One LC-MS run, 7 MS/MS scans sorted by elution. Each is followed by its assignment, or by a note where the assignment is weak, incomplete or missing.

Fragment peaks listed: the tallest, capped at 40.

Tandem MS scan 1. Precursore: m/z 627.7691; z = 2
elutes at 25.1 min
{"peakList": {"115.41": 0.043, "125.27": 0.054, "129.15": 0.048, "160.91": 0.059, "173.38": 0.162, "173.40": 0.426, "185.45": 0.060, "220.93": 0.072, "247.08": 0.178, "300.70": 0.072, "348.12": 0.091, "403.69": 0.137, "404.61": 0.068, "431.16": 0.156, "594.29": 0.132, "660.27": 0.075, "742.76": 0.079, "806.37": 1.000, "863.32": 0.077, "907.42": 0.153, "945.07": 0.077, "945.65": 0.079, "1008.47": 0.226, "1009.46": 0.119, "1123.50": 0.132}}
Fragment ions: [(594.29, "y5"), (806.37, "y7 +PD"), (403.69, "y7^2"), (907.42, "y8 +T"), (1008.47, "y9 +T"), (1123.50, "y10 +N(deam)"), (247.08, "b2 +MN(deam)"), (348.12, "b3 +T"), (431.16, "b4-18")]
Call: MN(deam)TTPDGDFQK
How sure: 0.98
Next best: -
Elemental formula: C52H79N13O21S | Mass error: +0.2 ppm | Intensity explained: 58% | Order taken from the database: P5-D6, G7-K11

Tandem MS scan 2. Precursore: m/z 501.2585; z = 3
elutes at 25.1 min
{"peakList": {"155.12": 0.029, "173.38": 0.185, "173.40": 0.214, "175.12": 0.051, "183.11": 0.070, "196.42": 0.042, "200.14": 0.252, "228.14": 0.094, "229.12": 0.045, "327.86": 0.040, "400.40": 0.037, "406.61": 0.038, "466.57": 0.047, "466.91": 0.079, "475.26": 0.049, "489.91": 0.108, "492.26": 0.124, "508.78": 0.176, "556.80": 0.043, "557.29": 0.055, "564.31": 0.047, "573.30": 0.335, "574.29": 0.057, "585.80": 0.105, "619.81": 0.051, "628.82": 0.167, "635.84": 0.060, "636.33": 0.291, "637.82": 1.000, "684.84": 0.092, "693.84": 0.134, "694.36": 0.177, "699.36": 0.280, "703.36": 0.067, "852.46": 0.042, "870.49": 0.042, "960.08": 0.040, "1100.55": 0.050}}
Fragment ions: [(175.12, "y1 +R"), (508.78, "y8^2"), (573.30, "y9^2 +E"), (637.82, "y10^2 +E"), (228.14, "b2 +NL"), (628.82, "y10-18^2"), (200.14, "a2")]
Call: NLEESRQ(deam)QVIER
How sure: 0.45
Next best: NLEESRQQ(deam)VIER, probability 0.40
The peaks do not settle the modification site.

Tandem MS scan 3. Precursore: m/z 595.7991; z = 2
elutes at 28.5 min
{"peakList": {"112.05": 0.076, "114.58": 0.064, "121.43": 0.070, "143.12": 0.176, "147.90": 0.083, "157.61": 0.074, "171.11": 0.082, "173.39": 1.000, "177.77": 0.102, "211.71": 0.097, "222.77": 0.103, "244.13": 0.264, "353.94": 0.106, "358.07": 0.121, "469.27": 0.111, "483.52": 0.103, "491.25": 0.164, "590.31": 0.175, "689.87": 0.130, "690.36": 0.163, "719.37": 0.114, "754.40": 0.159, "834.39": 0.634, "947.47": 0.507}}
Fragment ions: [(491.25, "y5"), (590.31, "y6 +V"), (719.37, "y7 +Q(deam)"), (834.39, "y8 +D"), (947.47, "y9 +L"), (244.13, "b3 +SGV")]
Call: SGVLDQ(deam)VGGTEK
How sure: 0.90
Next best: -
Elemental formula: C49H83N13O21 | Mass error: +0.8 ppm | Intensity explained: 40% | Order taken from the database: S1-V3, G8-K12

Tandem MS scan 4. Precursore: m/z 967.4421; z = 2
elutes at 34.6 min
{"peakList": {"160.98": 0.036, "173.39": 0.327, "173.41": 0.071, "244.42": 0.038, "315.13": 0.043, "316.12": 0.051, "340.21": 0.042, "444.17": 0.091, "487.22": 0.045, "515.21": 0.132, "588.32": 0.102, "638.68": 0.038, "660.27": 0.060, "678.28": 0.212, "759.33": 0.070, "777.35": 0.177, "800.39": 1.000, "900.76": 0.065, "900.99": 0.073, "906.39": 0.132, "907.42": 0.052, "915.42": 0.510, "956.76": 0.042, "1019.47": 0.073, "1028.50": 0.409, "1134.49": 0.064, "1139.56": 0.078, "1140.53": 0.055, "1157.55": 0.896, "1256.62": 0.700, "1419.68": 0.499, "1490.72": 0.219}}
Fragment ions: [(588.32, "y5"), (800.39, "y7 +PD"), (915.42, "y8 +D"), (1028.50, "y9 +I"), (1157.55, "y10 +E"), (1256.62, "y11 +V"), (1419.68, "y12 +Y"), (1490.72, "y13 +A"), (315.13, "b4"), (444.17, "b5 +E"), (515.21, "b6 +A"), (678.28, "b7 +Y"), (777.35, "b8 +V"), (906.39, "b9 +E"), (1019.47, "b10 +I"), (1134.49, "b11 +D"), (1140.53, "y10-17"), (660.27, "b7-18"), (759.33, "b8-18"), (487.22, "a6"), (316.12, "int ADE")]
Call: GAADEAYVEIDPDNGEIR
How sure: 0.99
Next best: -
Elemental formula: C81H124N22O33 | Mass error: -0.2 ppm | Intensity explained: 87% | Order taken from the database: G1-D4, P12-D13, N14-R18

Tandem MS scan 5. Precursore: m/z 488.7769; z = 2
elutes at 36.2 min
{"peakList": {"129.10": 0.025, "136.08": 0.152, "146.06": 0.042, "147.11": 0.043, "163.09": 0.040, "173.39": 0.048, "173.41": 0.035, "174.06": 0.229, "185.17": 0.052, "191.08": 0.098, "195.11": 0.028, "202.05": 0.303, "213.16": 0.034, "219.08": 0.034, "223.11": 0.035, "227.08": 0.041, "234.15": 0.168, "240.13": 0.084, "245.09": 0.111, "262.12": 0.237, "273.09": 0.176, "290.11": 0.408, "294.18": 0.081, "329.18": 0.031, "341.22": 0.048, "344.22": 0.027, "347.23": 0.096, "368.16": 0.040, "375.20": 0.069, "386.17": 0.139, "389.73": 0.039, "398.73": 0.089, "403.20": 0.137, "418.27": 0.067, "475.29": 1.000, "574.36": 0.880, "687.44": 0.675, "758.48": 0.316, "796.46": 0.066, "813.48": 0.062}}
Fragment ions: [(147.11, "y1 +K"), (234.15, "y2 +S"), (347.23, "y3 +L"), (418.27, "y4 +A"), (475.29, "y5 +G"), (574.36, "y6 +V"), (687.44, "y7 +L"), (344.22, "y7^2"), (758.48, "y8 +A"), (290.11, "b2 +W(diox)A"), (403.20, "b3 +L"), (129.10, "y1-18"), (191.08, "a1"), (262.12, "a2"), (375.20, "a3"), (185.17, "int LV-28"), (213.16, "int LV"), (329.18, "int GALS"), (341.22, "int ALVG")]
Call: W(diox)ALVGALSK
How sure: 0.90
Next best: -
Elemental formula: C45H73N11O13 | Mass error: +0.3 ppm | Intensity explained: 70% | Order taken from the database: none

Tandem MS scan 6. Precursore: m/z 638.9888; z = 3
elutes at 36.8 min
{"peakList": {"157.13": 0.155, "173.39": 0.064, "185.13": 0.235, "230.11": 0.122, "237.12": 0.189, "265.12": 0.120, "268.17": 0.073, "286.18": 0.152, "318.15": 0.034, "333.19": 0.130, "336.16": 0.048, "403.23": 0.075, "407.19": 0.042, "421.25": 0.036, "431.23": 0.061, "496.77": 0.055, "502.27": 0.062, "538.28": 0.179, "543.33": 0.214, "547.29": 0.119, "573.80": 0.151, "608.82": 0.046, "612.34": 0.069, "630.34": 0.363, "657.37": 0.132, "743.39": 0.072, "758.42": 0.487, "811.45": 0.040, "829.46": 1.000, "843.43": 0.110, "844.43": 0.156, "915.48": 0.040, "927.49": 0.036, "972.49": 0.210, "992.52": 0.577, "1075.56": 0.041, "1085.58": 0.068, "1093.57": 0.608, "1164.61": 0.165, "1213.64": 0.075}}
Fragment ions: [(612.34, "y6"), (743.39, "y7 +M"), (844.43, "y8 +T"), (915.48, "y9 +A"), (972.49, "y10 +G"), (1085.58, "y11 +L"), (1213.64, "y13 +GA"), (843.43, "y18^2"), (230.11, "b2 +TQ")]
Call: TQAGC(cam)ALGALGATMSGHLAK
How sure: 0.90
Next best: -
Elemental formula: C79H135N25O26S2 | Mass error: -0.3 ppm | Intensity explained: 14% | Order taken from the database: T1-Q2, A3-L7, G8-A9, S15-K20

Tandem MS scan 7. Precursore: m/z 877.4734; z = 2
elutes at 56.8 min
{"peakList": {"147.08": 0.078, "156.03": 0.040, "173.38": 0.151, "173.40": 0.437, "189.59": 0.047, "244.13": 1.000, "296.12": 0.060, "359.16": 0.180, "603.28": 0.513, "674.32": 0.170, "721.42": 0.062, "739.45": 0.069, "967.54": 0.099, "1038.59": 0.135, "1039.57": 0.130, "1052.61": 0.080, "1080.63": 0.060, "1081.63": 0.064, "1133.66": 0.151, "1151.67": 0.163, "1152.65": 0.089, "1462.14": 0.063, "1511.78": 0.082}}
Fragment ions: [(147.08, "y1 +Q"), (244.13, "y2 +P"), (359.16, "y3 +D"), (603.28, "y5 +PF"), (674.32, "y6 +A"), (739.45, "b8"), (967.54, "b10 +LD"), (1080.63, "b11 +L"), (1151.67, "b12 +A"), (721.42, "b8-18"), (1133.66, "b12-18"), (1081.63, "b11 13C")]
Call: LVGLGEGLLDLAPFDPQ
How sure: 0.90
Next best: -
Elemental formula: C81H128N18O25 | Mass error: +1.4 ppm | Intensity explained: 67% | Order taken from the database: L1-L8, L9-D10, P13-F14

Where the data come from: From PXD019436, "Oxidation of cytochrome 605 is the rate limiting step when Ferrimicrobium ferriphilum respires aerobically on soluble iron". The sample material stems from Ferrimicrobium acidiphilum DSM 19497. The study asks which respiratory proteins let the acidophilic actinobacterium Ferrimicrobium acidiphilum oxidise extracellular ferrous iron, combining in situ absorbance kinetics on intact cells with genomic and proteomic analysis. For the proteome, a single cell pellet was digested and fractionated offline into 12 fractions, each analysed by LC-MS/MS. Sample conditions: run type: fraction series; strain: DSM 19497; material: cells; fraction: basic reverse phase fraction 02. The protease here was trypsin. Spectra were acquired by HCD fragmentation; the instrument was Orbitrap Fusion.